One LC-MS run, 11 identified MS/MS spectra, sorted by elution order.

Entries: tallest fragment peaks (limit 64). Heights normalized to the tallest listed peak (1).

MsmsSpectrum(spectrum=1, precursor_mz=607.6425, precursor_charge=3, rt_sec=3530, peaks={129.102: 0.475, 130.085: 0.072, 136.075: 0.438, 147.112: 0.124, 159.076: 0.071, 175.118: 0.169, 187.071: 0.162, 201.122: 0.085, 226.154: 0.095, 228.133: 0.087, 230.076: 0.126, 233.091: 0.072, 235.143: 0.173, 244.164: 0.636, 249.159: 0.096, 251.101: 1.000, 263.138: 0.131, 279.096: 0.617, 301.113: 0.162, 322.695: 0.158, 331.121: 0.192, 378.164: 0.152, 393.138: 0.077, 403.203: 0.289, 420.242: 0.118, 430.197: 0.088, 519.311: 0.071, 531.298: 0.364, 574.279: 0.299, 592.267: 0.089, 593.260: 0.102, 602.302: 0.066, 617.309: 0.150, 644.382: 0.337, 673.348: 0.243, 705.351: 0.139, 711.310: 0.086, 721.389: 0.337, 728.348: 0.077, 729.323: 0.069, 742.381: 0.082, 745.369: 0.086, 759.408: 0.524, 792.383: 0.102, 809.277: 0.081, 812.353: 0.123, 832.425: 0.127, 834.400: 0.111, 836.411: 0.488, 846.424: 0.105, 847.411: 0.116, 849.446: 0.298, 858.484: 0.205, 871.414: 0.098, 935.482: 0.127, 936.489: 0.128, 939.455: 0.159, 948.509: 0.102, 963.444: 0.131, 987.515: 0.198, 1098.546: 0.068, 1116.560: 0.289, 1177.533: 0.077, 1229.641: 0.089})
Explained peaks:
y6	759.408
immonium Y	136.075
y4	531.298
y5	644.382
y3	403.203
y9	1116.560
y7	858.484
y8	987.515
y1	175.118
int. NDA	301.113
y5++	322.695
b6	705.351
b8	963.444
b7	834.400
y10	1229.641
b5	592.267
y6-NH3	742.381
b10	1177.533
int. YND	393.138
y9-H2O	1098.546
Peptide matches: {"KYNDALEEVDLKNNR": "very high"}

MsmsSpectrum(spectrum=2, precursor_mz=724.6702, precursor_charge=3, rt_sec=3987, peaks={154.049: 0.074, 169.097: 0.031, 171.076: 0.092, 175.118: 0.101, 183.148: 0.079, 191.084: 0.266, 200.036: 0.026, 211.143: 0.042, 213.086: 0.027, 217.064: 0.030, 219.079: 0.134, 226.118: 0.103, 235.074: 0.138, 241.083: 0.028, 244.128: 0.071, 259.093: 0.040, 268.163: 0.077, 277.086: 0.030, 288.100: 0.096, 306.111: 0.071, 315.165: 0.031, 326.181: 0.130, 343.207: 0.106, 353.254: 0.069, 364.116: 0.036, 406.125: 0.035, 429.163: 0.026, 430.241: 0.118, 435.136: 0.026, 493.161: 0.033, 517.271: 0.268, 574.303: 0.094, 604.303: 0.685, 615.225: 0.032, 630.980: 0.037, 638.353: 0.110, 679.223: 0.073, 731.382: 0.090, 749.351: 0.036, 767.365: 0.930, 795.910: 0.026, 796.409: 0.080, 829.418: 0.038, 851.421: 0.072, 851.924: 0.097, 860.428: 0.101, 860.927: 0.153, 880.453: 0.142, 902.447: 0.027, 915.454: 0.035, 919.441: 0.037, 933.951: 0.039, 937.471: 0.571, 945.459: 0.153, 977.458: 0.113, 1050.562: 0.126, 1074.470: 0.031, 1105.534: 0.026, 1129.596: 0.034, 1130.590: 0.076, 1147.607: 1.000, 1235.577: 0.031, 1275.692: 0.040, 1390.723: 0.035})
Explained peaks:
y11	1147.607
y7	767.365
y6	604.303
y9	937.471
y5	517.271
a2	191.084
y16++ isotope	860.927
y18-CH4SO++	945.459
y8	880.453
int. SM[Oxidation]	235.074
b2	219.079
y3-NH3	326.181
y10	1050.562
y4	430.241
y18++	977.458
y12++	638.353
y3	343.207
y16++	860.428
y1	175.118
y16-H2O++ isotope	851.924
b3-H2O	288.100
y11++	574.303
y14++	731.382
int. PL-CO	183.148
int. PLG	268.163
y11-NH3	1130.590
y16-H2O++	851.421
int. DK	244.128
b3	306.111
int. PL	211.143
int. EE	259.093
y12	1275.692
y17++	933.951
int. SM[Oxidation]E	364.116
y7-H2O	749.351
int. M[Oxidation]EE	406.125
y13	1390.723
y11-H2O	1129.596
int. SM[Oxidation]EE	493.161
int. ADK	315.165
int. PA	169.097
int. SM[Oxidation]-H2O	217.064
int. M[Oxidation]E	277.086
int. EE-H2O	241.083
y15++	795.910
b4-H2O	435.136
Peptide matches: {"SMSM[Oxidation]EEADKPLGIYSSSPAR": "very high"}

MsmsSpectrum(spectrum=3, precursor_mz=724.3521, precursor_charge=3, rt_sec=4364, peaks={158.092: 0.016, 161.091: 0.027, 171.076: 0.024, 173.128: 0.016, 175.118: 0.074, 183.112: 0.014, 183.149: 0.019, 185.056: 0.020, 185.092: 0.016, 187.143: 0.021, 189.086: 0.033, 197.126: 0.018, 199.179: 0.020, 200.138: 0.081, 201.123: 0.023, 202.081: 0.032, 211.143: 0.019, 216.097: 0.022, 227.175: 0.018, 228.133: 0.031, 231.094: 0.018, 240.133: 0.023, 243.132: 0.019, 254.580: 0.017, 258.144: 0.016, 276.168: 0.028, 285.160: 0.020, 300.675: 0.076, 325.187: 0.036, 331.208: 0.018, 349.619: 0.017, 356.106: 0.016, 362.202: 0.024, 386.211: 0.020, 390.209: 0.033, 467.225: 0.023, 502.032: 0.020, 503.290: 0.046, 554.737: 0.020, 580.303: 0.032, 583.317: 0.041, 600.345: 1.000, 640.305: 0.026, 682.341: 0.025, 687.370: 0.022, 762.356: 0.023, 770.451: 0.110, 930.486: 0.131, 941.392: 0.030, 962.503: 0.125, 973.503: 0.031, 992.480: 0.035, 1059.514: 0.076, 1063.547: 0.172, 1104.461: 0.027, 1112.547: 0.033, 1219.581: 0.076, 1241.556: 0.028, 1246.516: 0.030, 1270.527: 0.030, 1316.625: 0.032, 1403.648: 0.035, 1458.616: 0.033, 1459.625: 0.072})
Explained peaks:
y5	600.345
y8	930.486
y7	770.451
int. LN-CO	200.138
y9	1059.514
y5++	300.675
y1	175.118
y4	503.290
y5-NH3	583.317
int. PLN	325.187
y12	1403.648
b2	189.086
b13	1458.616
y3	390.209
y11	1316.625
int. LN	228.133
y2	276.168
b11	1241.556
a2	161.091
b2-H2O	171.076
y13-NH3++	762.356
int. SEIH	467.225
int. LS	201.123
int. SQ	216.097
int. IP-CO	183.149
int. IP	211.143
int. EI	243.132
int. LS-CO	173.128
y1-NH3	158.092
int. LS-H2O	183.112
Peptide matches: {"STLSEIHSQEEC[Carbamidomethyl]GIPLNTR": "very high"}

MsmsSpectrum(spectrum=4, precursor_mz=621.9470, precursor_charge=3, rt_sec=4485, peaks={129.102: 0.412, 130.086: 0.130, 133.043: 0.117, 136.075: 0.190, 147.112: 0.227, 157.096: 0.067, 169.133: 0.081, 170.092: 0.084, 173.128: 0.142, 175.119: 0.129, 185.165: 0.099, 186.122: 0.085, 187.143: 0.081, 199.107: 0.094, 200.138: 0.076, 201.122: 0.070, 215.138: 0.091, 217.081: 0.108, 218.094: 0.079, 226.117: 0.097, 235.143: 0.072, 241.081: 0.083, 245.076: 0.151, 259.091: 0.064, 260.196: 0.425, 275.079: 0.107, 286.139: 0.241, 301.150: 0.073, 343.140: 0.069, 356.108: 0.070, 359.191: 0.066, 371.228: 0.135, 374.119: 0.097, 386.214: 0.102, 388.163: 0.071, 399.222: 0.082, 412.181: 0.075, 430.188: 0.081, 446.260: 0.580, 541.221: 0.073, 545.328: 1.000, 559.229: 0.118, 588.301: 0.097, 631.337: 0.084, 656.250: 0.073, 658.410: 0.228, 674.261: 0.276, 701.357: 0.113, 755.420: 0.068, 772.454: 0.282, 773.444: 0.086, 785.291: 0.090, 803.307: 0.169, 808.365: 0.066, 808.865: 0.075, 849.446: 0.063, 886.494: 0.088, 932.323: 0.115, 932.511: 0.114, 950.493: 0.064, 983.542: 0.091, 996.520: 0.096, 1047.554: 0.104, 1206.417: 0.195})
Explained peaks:
y5	545.328
y4	446.260
y2	260.196
y1-H2O	129.102
y7	772.454
b6	674.261
int. VGE	286.139
y6	658.410
y1	147.112
b10	1206.417
b7	803.307
int. DE	245.076
y3-H2O	371.228
y1-NH3	130.086
b5	559.229
immonium C(cam)	133.043
int. DE-CO	217.081
int. C[Carbamidomethyl]N	275.079
int. DEE	374.119
b7-H2O	785.291
b2	186.122
int. EE-H2O	241.081
int. IVGE	399.222
b4	430.188
b4-H2O	412.181
b5-H2O	541.221
b6-H2O	656.250
b3	301.150
int. C[Carbamidomethyl]NI	388.163
int. DEE-H2O	356.108
int. VG	157.096
int. EE	259.091
Peptide matches: {"GKDEEDEEC[Carbamidomethyl]NIVGELK": "very high"}

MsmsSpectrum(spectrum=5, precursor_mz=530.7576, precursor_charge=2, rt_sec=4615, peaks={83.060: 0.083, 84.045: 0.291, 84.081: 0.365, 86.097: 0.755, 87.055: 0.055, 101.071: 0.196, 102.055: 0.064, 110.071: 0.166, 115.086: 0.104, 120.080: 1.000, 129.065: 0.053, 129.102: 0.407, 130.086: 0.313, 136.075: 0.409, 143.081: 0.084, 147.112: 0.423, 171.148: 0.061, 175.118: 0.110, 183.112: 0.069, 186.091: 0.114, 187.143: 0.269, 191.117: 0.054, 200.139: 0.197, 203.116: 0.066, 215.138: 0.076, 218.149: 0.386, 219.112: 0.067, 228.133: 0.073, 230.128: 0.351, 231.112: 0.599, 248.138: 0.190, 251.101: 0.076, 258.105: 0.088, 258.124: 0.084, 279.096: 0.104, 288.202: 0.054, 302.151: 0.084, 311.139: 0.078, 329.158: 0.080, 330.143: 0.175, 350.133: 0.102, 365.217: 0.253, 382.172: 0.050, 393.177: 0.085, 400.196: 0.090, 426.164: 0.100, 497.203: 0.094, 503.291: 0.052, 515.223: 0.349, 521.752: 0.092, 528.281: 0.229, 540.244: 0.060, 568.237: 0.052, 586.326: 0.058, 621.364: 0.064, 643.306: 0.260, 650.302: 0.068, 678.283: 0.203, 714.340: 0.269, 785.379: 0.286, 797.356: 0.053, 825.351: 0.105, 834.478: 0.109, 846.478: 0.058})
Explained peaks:
immonium F	120.080
y1	147.112
immonium Y	136.075
y1-H2O	129.102
y2	218.149
immonium K-NH3	84.081
b5-H2O	515.223
y1-NH3	130.086
immonium Q-NH3	84.045
y7	785.379
y6	714.340
y5	643.306
y3	365.217
y4	528.281
b6-H2O	678.283
y2-H2O	200.139
a1	101.071
a2	248.138
b3-NH3	330.143
b7-H2O	825.351
int. AA-CO	115.086
int. DY	279.096
int. ADY	350.133
int. DYF	426.164
int. ADYF	497.203
parent-H2O++	521.752
b4-H2O	400.196
int. AAD	258.105
b2-H2O	258.124
int. AA	143.081
b3-H2O	329.158
int. YF	311.139
int. DY-CO	251.101
int. FA	219.112
int. FA-CO	191.117
int. YFA	382.172
Peptide matches: {"QFAADYFAK": "very high"}

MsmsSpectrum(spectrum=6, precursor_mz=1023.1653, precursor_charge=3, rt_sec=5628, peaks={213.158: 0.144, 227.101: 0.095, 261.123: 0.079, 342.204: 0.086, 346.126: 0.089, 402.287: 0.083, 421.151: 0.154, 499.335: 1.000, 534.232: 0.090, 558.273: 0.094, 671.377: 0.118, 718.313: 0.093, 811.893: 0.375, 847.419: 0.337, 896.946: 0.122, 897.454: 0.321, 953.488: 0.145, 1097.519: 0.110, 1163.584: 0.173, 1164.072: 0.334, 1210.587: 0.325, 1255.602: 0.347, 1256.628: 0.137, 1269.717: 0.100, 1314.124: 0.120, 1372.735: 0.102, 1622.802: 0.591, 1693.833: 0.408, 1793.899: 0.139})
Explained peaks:
y4	499.335
y14	1622.802
y15	1693.833
y14++	811.893
y22++	1255.602
y15++	847.419
y10	1210.587
y20++	1163.584
int. PYC[Carbamidomethyl]	421.151
y17++	953.488
b2	213.158
y16++	896.946
y6	671.377
y9	1097.519
b5	558.273
int. PYC[Carbamidomethyl]I	534.232
int. ETD	346.126
b3	342.204
y3	402.287
int. PY	261.123
Peptide matches: {"VIETDPSPYC[Carbamidomethyl]IVAPDTVIHC[Carbamidomethyl]EGDPVKR": "very high"}

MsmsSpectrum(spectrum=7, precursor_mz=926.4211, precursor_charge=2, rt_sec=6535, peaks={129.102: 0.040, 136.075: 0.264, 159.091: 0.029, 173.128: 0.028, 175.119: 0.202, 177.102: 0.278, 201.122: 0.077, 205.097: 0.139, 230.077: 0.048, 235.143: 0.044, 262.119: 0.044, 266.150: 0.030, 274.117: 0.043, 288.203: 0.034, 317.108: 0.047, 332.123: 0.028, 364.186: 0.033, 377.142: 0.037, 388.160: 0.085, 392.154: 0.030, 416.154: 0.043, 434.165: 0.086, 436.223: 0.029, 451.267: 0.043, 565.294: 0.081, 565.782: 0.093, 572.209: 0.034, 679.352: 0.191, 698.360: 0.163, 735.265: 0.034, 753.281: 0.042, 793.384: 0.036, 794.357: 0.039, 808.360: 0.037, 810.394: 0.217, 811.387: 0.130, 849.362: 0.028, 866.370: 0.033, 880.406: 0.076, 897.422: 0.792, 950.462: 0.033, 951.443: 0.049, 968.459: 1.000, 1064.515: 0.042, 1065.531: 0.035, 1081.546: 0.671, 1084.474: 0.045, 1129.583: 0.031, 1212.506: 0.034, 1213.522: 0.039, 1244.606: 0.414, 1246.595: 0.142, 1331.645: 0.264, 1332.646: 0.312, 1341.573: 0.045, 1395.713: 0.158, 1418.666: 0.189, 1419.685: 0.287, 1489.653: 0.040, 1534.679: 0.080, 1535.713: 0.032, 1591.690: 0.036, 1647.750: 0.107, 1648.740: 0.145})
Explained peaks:
y8	968.459
y7	897.422
y9	1081.546
y10	1244.606
y11 isotope	1332.646
a2	177.102
immonium Y	136.075
y11	1331.645
y6	810.394
y1	175.119
y5	679.352
y12	1418.666
y15 isotope	1648.740
b2	205.097
y15	1647.750
b5	434.165
y7-NH3	880.406
y8-NH3	951.443
int. GGD	230.077
int. GGDS	317.108
b3	262.119
y3	451.267
b5-H2O	416.154
b8-H2O	753.281
y9-NH3	1064.515
int. FGGD	377.142
y2	288.203
int. SYL	364.186
y8-H2O	950.462
b9-H2O	866.370
int. NNY	392.154
Peptide matches: {"GFGGDSSYLASMNNYIR": "very high"}

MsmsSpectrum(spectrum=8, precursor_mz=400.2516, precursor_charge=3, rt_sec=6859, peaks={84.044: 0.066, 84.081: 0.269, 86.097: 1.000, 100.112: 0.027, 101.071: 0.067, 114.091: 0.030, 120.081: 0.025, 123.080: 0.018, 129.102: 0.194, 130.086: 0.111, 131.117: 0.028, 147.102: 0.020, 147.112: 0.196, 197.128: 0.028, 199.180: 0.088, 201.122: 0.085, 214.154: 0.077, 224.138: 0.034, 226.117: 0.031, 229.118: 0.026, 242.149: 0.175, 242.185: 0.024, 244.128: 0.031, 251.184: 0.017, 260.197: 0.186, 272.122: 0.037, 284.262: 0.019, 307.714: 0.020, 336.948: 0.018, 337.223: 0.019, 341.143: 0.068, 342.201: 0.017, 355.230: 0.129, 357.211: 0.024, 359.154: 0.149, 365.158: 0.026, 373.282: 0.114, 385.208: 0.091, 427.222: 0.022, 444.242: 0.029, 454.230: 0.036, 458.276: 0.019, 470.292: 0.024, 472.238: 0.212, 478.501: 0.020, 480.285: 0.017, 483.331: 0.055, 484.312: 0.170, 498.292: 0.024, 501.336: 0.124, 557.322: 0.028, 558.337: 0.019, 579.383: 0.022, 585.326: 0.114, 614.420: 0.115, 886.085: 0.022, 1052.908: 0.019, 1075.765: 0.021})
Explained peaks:
immonium L/I	86.097
immonium K-NH3	84.081
b4	472.238
y1	147.112
y1-H2O	129.102
y2	260.197
int. LQ	242.149
y4-NH3	484.312
b3	359.154
int. LLQ	355.230
y4	501.336
y5	614.420
b5	585.326
y3	373.282
y1-NH3	130.086
int. DL-CO	201.122
int. LQ-CO	214.154
b3-H2O	341.143
immonium Q	101.071
immonium Q-NH3	84.044
b4-H2O	454.230
b2-H2O	226.117
b2	244.128
a4	444.242
int. DL	229.118
int. KDL	357.211
int. KDLL	470.292
y2-H2O	242.185
y5++	307.714
int. DLL	342.201
Peptide matches: {"DKDLLLQLLK": "very high"}

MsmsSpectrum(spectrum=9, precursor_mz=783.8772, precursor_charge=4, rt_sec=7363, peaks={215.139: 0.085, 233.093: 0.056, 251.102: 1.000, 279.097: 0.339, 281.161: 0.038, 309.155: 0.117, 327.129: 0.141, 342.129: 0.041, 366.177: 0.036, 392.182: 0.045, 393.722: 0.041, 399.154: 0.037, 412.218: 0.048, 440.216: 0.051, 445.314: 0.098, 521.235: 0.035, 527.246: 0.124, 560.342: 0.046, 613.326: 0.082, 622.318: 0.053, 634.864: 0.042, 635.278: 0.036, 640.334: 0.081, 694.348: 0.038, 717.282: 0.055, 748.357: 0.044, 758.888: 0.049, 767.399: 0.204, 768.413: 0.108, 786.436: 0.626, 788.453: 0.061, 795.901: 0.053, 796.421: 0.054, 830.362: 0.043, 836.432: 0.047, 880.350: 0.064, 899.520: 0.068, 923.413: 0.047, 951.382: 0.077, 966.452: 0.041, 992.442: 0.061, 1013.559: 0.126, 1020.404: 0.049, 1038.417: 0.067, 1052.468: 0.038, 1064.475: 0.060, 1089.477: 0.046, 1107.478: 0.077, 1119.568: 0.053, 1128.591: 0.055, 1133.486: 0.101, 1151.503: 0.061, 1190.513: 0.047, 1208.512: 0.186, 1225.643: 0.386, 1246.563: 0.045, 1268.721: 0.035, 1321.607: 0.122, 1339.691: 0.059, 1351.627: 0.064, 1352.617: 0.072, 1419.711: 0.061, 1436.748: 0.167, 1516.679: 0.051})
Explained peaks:
a2	251.102
y7	786.436
y11	1225.643
b2	279.097
y14++	767.399
y13	1436.748
int. NPD	327.129
y9	1013.559
int. PEDGK	527.246
int. PPN	309.155
y4	445.314
int. LT	215.139
y11++	613.326
int. PEDGKL	640.334
y8	899.520
y13-NH3	1419.711
y12	1339.691
y10	1128.591
int. PDNL	440.216
y14-NH3++	758.888
y5	560.342
b3	392.182
int. PED	342.129
y7++	393.722
int. PEDG	399.154
int. GPPN	366.177
int. PPNPDN	635.278
int. PPNPD	521.235
Peptide matches: {"DYLTDFSEHYASLGPPNPDNLPEDGKLK": "high"}

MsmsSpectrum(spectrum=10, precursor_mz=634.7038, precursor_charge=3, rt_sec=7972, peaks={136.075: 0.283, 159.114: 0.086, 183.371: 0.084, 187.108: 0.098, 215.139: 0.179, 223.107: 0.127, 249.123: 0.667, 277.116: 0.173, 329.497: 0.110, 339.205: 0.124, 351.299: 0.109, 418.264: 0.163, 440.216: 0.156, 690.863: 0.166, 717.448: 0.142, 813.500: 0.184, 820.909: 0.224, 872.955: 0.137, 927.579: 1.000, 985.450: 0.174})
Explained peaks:
y9	927.579
a2	249.123
y15++	813.500
int. TL	215.139
b2	277.116
y4	418.264
y7	717.448
y3++	159.114
Peptide matches: {"FEIQDTLKPISIVTGLK": "high"}

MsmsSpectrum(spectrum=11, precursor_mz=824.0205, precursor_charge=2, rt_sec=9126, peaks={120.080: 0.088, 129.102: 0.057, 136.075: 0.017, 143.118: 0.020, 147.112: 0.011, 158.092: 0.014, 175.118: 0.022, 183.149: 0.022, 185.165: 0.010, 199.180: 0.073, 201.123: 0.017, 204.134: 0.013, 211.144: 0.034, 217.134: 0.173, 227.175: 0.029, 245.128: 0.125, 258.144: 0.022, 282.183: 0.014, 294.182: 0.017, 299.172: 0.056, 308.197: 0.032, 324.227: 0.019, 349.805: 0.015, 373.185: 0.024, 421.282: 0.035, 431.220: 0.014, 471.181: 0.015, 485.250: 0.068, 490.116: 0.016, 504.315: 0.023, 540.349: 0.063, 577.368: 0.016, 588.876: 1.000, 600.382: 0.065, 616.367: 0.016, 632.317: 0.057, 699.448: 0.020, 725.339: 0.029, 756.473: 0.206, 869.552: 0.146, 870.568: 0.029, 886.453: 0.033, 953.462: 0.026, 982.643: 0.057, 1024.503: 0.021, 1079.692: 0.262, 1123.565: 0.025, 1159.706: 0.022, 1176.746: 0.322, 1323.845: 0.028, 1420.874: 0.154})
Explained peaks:
y11++	588.876
y11	1176.746
y10	1079.692
y7	756.473
int. PF-CO	217.134
y13	1420.874
y8	869.552
int. PF	245.128
immonium F	120.080
a2	199.180
y5	600.382
y10++	540.349
y9	982.643
int. PPLL	421.282
int. IP	211.144
int. PPL	308.197
b2	227.175
int. IP-CO	183.149
y11-NH3	1159.706
y1	175.118
y6	699.448
b3	324.227
int. PPLLGV	577.368
y1-NH3	158.092
Peptide matches: {"LIPFPPLLGVILQAR": "very high"}

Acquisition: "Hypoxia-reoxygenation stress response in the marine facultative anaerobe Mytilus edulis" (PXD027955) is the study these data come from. The sample analysed here came from Mytilus edulis. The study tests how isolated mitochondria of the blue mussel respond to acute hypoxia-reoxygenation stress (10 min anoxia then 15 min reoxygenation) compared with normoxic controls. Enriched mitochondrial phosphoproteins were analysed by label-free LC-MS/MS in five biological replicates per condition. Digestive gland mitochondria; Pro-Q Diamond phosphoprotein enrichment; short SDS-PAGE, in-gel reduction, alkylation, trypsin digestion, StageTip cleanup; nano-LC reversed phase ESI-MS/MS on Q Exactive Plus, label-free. Sample details: material: digestive gland mitochondria; extract: phosphoprotein enrichment; treatment: hypoxia-reoxygenation (10 min anoxia, 15 min reoxygenation). Digested with trypsin.